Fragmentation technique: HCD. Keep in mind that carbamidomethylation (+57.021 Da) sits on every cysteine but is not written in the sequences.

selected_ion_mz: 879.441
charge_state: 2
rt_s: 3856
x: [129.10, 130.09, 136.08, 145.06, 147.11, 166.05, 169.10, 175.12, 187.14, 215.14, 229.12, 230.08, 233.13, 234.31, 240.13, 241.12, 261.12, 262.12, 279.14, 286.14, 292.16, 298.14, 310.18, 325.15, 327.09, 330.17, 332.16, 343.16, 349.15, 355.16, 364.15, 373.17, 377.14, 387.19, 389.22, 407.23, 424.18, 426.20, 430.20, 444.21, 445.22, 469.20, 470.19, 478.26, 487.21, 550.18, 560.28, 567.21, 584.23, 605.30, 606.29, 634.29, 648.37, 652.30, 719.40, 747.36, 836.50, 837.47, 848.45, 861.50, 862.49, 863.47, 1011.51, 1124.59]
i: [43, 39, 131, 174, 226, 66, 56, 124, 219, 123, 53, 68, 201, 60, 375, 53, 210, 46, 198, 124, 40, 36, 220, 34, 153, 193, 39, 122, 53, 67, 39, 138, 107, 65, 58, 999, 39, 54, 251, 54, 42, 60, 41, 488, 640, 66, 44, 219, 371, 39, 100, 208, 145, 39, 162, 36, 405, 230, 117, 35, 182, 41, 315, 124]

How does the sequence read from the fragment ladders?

The precursor ion at m/z 879.441 carries charge 2+, so its neutral mass is 1756.867 Da.

Beginning at water plus a proton (19.018), read the y ions from the C-terminus:
y1 147.11: +128.09 = K
y2 310.18: +163.07 = Y
y3 407.23: +97.05 = P
y4 478.26: +71.03 = A
y6 648.37: +170.11 = possibly A + V, or G + L/I
y7 719.40: +71.03 = A
y8 848.45: +129.05 = E
y9 1011.51: +163.06 = Y
y10 1124.59: +113.08 = L/I
The last y ion falls 633.28 short of MH+, which corresponds to a gap that this step does not resolve

Beginning at a proton (1.007), read the b ions from the N-terminus:
b 145.06: +144.05 = possibly G + S
b 373.17: +228.11 = possibly D + L/I, or E + V, or M + P
b 430.20: +57.03 = G
b 487.21: +57.01 = G
b 634.29: +147.08 = F
b 747.36: +113.07 = L/I

Putting the steps together: [gap 144.05][gap 228.11]GGFLYEA[gap 170.11]APYK. This is not a full sequence. Each L may be isoleucine.

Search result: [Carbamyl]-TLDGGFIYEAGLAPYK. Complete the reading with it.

[Carbamyl]-T accounts for the 144.05 gap (calc. 144.053).
LD accounts for the 228.11 gap (calc. 228.111).
GL accounts for the 170.11 gap (calc. 170.106).
Peptide mass: 1756.867 Da (calculated).

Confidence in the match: 99%
Marked peaks:
- y1-H2O, 129.10
- y1-NH3, 130.09
- imm. Y, 136.08
- b1, 145.06
- y1, 147.11
- int. AP, 169.10
- int. LD, 229.12
- int. DGG, 230.08
- int. PY-CO, 233.13
- b2-H2O, 240.13
- int. PY, 261.12
- int. GGF, 262.12
- int. LDG, 286.14
- y2-H2O, 292.16
- y2, 310.18
- int. APY, 332.16
- int. LDGG, 343.16
- b3-H2O, 355.16
- int. YEA, 364.15
- b3, 373.17
- int. DGGF, 377.14
- y3-H2O, 389.22
- y3, 407.23
- b4, 430.20
- b5-H2O, 469.20
- y4, 478.26
- b5, 487.21
- a6, 606.29
- b6, 634.29
- y6, 648.37
- y7, 719.40
- b7, 747.36
- y8, 848.45
- y9, 1011.51
- y10, 1124.59